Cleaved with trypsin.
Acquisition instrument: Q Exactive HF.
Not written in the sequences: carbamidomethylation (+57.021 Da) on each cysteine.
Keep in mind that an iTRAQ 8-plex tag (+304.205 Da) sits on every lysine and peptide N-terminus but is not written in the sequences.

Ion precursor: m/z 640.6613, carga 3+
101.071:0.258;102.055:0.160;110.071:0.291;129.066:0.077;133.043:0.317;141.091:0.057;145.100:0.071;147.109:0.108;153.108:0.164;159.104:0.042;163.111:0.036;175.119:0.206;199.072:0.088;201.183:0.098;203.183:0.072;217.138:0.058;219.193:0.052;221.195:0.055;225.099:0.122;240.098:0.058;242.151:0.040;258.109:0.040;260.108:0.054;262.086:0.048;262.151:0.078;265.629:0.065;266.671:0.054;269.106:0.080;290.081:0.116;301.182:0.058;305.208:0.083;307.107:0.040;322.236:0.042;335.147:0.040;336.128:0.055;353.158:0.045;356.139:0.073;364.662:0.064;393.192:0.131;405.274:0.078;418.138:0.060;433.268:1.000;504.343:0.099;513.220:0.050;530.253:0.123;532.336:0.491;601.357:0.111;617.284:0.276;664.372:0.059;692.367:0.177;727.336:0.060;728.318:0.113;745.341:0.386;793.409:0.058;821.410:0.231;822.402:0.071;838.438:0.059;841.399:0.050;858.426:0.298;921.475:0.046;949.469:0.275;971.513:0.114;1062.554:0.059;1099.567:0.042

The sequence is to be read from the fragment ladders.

The neutral mass calculated from the precursor m/z 640.6613 and charge 3+ is 1918.962 Da.

y series, reading in from the C-terminus, initial value water plus a proton (19.018):
y1 175.119: +156.101 = R
y2 262.151: +87.032 = S
y3 393.192: +131.041 = M
y4 530.253: +137.061 = H
y5 617.284: +87.031 = S
y6 745.341: +128.057 = Q
y7 858.426: +113.085 = L/I
y8 971.513: +113.087 = L/I
y9 1099.567: +128.054 = Q
The last y ion falls 820.40 short of MH+, which corresponds to an unread stretch

b-ion ladder, read starting at the N-terminus, from a single proton (1.007):
b1 433.268: +432.261 = Q with the terminal +304.21
b2 532.336: +99.068 = V
b3 692.367: +160.031 = C(+57.02)
b4 821.410: +129.043 = E
b5 949.469: +128.059 = Q
b6 1062.554: +113.085 = L/I

Calculated mass 1918.966 Da; matched peptide QVCEQLIQSHMSR. The steps do not tell L from I, so the letters chosen there are not shown by the ladders.

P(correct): 0.99
Assigned peaks: 101.071 Imm-Q, 102.055 Imm-E, 110.071 Imm-H, 133.043 Imm-C(cam), 175.119 y1, 225.099 SH internal, 240.098 EQ-H2O internal, 242.151 QL internal, 258.109 EQ internal, 260.108 VC internal, 262.086 CE-CO internal, 262.151 y2, 265.629 y4(2+), 269.106 HM internal, 290.081 CE internal, 335.147 QSH-H2O internal, 353.158 QSH internal, 356.139 SHM internal, 364.662 y6-NH3(2+), 393.192 y3, 405.274 a1, 418.138 CEQ internal, 433.268 b1, 504.343 a2, 513.220 y4-NH3, 530.253 y4, 532.336 b2, 617.284 y5, 664.372 a3, 692.367 b3, 727.336 y6-H2O, 728.318 y6-NH3, 745.341 y6, 821.410 b4, 841.399 y7-NH3, 858.426 y7, 921.475 a5, 949.469 b5, 971.513 y8, 1062.554 b6, 1099.567 y9